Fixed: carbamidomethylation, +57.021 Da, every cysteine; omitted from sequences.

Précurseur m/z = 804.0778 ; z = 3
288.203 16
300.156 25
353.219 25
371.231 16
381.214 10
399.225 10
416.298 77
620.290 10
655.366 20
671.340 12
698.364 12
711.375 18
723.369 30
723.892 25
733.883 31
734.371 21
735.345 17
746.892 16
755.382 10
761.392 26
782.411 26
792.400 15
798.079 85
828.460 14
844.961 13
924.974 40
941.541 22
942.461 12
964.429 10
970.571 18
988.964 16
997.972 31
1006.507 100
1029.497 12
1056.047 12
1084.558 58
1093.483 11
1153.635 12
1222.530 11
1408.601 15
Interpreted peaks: 300.156 [b(3)], 371.231 [a(4)], 381.214 [b(4)-H2O], 399.225 [b(4)], 416.298 [y(3)], 655.366 [y(11)++], 723.369 [y(18)+++], 723.892 [y(12)++], 735.345 [b(12)++], 798.079 [parent-H2O+++], 828.460 [y(7)], 844.961 [y(14)++], 924.974 [y(15)++], 941.541 [y(8)], 988.964 [b(17)-H2O++], 997.972 [b(17)++], 1006.507 [y(16)++], 1056.047 [y(17)++], 1084.558 [y(18)++], 1153.635 [y(10)]
Match: ELGVYCEIHRPDLPAEDIRK
Match confidence: very strong, 99%
Could also be: nothing close
PTMs: only the fixed ones
Chemical formula: C105H168N30O33S
Precursor error: +0.2 ppm
Share of listed intensity explained: 66%
Bond coverage: 11 of 19
Protein's organism: Myxococcus xanthus
Observed mass: 2409.212 Da
Order not shown by the fragments: E1-L2, E7-I8, P11-D12, P14-D17, I18-K20

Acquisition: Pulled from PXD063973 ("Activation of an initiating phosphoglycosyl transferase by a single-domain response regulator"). Sample organism: Myxococcus xanthus DK 1622. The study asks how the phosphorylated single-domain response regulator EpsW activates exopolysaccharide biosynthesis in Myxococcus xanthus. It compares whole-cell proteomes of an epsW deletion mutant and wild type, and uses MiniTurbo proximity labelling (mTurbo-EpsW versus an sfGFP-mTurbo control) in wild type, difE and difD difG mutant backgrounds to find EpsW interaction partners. Conditions of this sample: strain: DK1622 background; material: cells. Proteins were digested with trypsin. Spectra from Orbitrap Exploris 480, fragmentation method HCD.